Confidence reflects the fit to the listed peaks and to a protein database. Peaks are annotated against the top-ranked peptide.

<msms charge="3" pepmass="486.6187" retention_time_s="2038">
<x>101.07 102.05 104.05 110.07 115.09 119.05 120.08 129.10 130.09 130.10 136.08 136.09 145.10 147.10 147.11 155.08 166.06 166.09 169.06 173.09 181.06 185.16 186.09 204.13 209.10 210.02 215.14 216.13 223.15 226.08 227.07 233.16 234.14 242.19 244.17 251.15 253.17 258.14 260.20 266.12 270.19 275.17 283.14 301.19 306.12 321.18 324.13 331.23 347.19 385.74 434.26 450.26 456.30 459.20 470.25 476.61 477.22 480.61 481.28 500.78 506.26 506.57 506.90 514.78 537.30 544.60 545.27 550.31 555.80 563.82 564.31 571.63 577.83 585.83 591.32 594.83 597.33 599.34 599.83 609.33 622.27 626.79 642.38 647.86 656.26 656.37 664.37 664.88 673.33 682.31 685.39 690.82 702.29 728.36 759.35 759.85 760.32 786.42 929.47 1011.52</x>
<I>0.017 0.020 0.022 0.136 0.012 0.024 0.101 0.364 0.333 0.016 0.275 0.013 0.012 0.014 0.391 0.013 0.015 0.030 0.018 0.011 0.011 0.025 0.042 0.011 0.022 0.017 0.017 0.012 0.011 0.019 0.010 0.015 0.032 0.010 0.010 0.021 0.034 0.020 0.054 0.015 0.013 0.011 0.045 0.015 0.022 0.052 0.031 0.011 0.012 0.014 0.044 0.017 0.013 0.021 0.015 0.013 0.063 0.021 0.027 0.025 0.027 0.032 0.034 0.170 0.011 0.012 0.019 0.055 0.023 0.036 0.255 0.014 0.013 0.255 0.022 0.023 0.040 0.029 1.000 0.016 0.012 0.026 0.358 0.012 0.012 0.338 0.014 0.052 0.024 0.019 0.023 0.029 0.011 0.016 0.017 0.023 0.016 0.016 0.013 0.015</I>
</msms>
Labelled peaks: 147.11 = y(1), 260.20 = y(2), 331.23 = y(3), 594.83 = y(11) 2+, 270.19 = b(2), 456.30 = b(4), 385.74 = b(7) 2+, 514.78 = b(9) 2+, 564.31 = b(10) 2+, 599.83 = b(11) 2+, 656.37 = b(12) 2+, 129.10 = y(1)-H2O, 130.09 = y(1)-NH3, 242.19 = y(2)-H2O, 585.83 = y(11)-H2O 2+, 664.37 = y(12)-NH3 2+, 253.17 = b(2)-NH3, 1011.52 = b(9)-NH3, 506.26 = b(9)-NH3 2+, 555.80 = b(10)-NH3 2+, 591.32 = b(11)-NH3 2+, 647.86 = b(12)-NH3 2+, 480.61 = precursor-H2O 3+, 258.14 = int. SVA, 102.05 = immonium E
Match: IRSVASREEVAIK [confident]
Modifications: none
Calculated monoisotopic mass: 1456.8362 Da
Matched intensity: 59%
Cleavages seen: 7 of 12
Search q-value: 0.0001
Protein: Histidine--tRNA ligase, mitochondrial (HARS2, P49590)
Protein's organism: Homo sapiens
Measured neutral mass: 1456.834 Da

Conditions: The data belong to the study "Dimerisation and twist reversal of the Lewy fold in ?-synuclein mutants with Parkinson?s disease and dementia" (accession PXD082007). Sample species: Homo sapiens. Sample conditions: material: brain; extract: sarkosyl-insoluble fraction; clinical group: Parkinson's disease; method: label-free LC-MS/MS, Q Exactive Plus. The digesting enzyme was trypsin. Fragmented by HCD.